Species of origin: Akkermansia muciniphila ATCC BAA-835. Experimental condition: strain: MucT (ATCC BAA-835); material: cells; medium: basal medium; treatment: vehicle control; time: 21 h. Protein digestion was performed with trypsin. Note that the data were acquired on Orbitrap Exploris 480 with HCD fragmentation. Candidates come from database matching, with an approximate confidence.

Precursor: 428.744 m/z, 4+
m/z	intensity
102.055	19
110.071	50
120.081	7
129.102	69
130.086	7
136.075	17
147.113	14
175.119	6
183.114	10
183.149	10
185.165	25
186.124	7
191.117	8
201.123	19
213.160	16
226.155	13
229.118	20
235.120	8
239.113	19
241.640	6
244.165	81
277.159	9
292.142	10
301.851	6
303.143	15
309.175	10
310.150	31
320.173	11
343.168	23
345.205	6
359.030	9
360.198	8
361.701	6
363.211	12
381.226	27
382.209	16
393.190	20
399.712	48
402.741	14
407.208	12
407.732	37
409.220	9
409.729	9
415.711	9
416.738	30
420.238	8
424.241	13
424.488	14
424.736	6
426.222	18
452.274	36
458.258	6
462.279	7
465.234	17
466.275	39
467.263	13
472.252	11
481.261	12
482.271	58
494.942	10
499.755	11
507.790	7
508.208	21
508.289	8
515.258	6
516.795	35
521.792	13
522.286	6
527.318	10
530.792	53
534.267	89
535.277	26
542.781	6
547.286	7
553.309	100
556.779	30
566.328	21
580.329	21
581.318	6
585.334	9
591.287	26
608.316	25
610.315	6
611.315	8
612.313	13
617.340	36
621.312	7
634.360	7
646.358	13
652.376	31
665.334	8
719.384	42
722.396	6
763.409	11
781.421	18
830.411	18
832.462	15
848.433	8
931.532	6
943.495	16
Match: YRVDGKLVEVATHPK
Assignment confidence: 99%
PTMs: none
Monoisotopic mass: 1710.9417 Da
Intensity explained: 62%
Bonds covered: 12 of 14
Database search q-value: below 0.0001
From protein: Type II secretion system protein E (Amuc_1586, B2ULL9)
Residues: 192-206
Precursor neutral mass: 1710.947 Da
Ions assigned: immonium E at 102.055, immonium H at 110.071, y1-18 at 129.102, y1-17 at 130.086, immonium Y at 136.075, y1 at 147.113, internal LV-28 at 185.165, internal GK at 186.124, y3^2 at 191.117, internal VE-28 at 201.123, internal LV at 213.160, y2-18 at 226.155, internal VE at 229.118, internal HP at 235.120, internal TH at 239.113, y4^2 at 241.640, y2 at 244.165, y5^2 at 277.159, internal ATH-18 at 292.142, b2-17 at 303.143, internal ATH at 310.150, b2 at 320.173, b6^2 at 360.198, y3 at 381.226, y7-18^2 at 382.209, b7-18^2 at 407.732, internal VATH at 409.220, b7^2 at 416.738, precursor-18^4 at 424.241, precursor-17^4 at 424.488, precursor-17^4 iso1 at 424.736, b8^2 at 466.275, y4 at 482.271, b9-18^2 at 521.792, b9-17^2 at 522.286, b9^2 at 530.792, b4 at 534.267, y5 at 553.309, b10^2 at 580.329, b5 at 591.287, y6-18 at 634.360, y6 at 652.376, b6 at 719.384, y7-18 at 763.409, y7 at 781.421, b7 at 832.462, b8 at 931.532